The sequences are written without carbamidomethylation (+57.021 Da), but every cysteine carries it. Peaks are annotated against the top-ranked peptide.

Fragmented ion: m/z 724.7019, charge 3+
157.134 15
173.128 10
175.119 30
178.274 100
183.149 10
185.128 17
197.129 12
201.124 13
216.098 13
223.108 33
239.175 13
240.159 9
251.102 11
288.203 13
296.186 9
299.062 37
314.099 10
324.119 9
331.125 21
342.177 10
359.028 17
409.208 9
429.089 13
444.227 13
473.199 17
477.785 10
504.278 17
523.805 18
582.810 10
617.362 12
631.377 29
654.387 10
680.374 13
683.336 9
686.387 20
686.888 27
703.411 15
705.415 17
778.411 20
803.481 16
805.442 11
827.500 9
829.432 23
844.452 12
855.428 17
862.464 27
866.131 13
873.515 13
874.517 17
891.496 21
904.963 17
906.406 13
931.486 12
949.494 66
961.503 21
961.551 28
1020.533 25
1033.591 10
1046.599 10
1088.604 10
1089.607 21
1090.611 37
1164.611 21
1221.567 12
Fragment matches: 175.119 [y(1)+]; 288.203 [y(2)+]; 504.278 [y(4)+]; 617.362 [y(5)+]; 805.442 [y(7)+]; 862.464 [y(8)+]; 949.494 [y(9)+]; 1020.533 [y(10)+]; 473.199 [b(5)+]; 683.336 [b(7)+]; 686.387 [y(6)-H2O+]; 844.452 [y(8)-H2O+]; 931.486 [y(9)-H2O+]; 216.098 [ASG internal]; 331.125 [SQD internal]; 342.177 [GGLN internal]
Sequences that fit:
1. AASQDPIGGLNQASGTSLSEIR	0.90
Molecular formula: C89H150N28O35
Error: +0.9 ppm
Cleavages seen: 10 of 21
Protein: Minichromosome maintenance protein 5 (MCM5, P29496)
Position in protein: 691-712
Stretches of unproven order: A1-D5, P6-I7, G8-Q12, T16-S17, S19-E20

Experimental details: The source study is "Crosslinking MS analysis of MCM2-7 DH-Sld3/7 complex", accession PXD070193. This sample is of Saccharomyces cerevisiae origin. Conditions of this sample: run type: fraction series; material: purified MCM2-7 double hexamer-Sld3/Sld7 protein complex; treatment: BS3 crosslinking; dose: 5 mM BS3; extract: tryptic peptides, size exclusion enriched crosslinked peptides; fraction: SEC fraction 9. Protein digestion was performed with trypsin. The measurements were made on Orbitrap Fusion Lumos.